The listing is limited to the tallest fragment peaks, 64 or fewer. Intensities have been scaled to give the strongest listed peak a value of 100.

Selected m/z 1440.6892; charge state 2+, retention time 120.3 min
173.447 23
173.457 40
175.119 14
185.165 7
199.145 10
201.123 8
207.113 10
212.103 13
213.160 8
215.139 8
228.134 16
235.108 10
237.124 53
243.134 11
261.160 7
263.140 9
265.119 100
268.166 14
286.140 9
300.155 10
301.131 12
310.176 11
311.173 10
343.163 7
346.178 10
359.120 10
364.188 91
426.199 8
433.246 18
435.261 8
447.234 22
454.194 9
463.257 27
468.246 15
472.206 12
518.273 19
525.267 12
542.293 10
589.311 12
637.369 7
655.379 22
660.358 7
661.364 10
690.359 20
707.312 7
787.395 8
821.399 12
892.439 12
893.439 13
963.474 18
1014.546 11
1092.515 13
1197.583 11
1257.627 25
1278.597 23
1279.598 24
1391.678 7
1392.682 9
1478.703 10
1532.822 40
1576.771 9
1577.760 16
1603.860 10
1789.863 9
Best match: TYVVLGDGEIQEGQIWEAAMTAAHYK
Estimated confidence: 0.95
PTMs: none; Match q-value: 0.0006; Organism: Fusobacterium nucleatum
Peak annotations:
173.447 23 unknown
173.457 40 unknown
175.119 14 unknown
185.165 7 internal-VL-CO
199.145 10 internal-VV
201.123 8 unknown
207.113 10 unknown
212.103 13 unknown
213.160 8 internal-VL
215.139 8 internal-EI-CO
228.134 16 unknown
235.108 10 unknown
237.124 53 a2+
243.134 11 internal-EI
261.160 7 unknown
263.140 9 internal-YV
265.119 100 b2+
268.166 14 unknown
286.140 9 internal-LGD
300.155 10 internal-GEI
301.131 12 internal-HY
310.176 11 y2+
311.173 10 unknown
343.163 7 internal-LGDG
346.178 10 b3-H2O+
359.120 10 internal-GDGE
364.188 91 b3+
426.199 8 unknown
433.246 18 unknown
435.261 8 a4+
447.234 22 y3+
454.194 9 unknown
463.257 27 b4+
468.246 15 unknown
472.206 12 unknown
518.273 19 y4+
525.267 12 unknown
542.293 10 unknown
589.311 12 y5+
637.369 7 unknown
655.379 22 unknown
660.358 7 unknown
661.364 10 unknown
690.359 20 y6+
707.312 7 unknown
787.395 8 b8-H2O+
821.399 12 y7+
892.439 12 y8+
893.439 13 y8+ M+1
963.474 18 y9+
1014.546 11 unknown
1092.515 13 y10+
1197.583 11 unknown
1257.627 25 unknown
1278.597 23 y11+
1279.598 24 y11+ M+1
1391.678 7 y12+
1392.682 9 y12+ M+1
1478.703 10 unknown
1532.822 40 unknown
1576.771 9 y14+
1577.760 16 unknown
1603.860 10 unknown
1789.863 9 unknown

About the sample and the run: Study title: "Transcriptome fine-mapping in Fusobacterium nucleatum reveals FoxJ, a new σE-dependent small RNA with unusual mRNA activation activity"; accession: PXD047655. Taxon: Fusobacterium nucleatum subsp. nucleatum ATCC 23726. Sample details: strain: ATCC 23726; material: cells; genome: NZ_CP028109.1. Protein cleavage by trypsin. The fragmentation method was HCD, and the measurements were made on Orbitrap Fusion.